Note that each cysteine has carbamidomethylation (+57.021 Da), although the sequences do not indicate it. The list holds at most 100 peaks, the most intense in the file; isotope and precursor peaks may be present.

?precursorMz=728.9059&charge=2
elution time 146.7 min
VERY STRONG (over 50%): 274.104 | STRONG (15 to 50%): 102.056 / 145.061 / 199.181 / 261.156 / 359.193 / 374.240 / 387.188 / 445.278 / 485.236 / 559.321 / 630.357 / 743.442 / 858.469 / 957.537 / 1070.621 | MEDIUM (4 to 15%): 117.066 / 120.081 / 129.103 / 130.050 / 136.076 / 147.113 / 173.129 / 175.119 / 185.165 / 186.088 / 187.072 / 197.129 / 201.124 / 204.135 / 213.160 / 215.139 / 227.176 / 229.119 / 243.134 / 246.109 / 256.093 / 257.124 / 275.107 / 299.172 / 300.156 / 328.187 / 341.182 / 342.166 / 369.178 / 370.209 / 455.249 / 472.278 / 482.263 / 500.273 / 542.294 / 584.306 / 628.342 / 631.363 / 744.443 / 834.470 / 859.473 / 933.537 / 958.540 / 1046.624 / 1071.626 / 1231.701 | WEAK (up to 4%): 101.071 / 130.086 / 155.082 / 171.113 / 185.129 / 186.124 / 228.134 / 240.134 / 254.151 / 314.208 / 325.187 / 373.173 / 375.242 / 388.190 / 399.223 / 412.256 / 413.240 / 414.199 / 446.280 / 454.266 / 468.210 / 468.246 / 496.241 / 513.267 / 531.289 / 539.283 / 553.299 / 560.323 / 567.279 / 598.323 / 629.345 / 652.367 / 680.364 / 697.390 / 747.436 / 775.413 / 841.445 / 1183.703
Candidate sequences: unidentified
Measured neutral mass: 1455.797 Da

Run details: Proteolytic enzyme: trypsin. Which instrument and fragmentation? Q Exactive and HCD.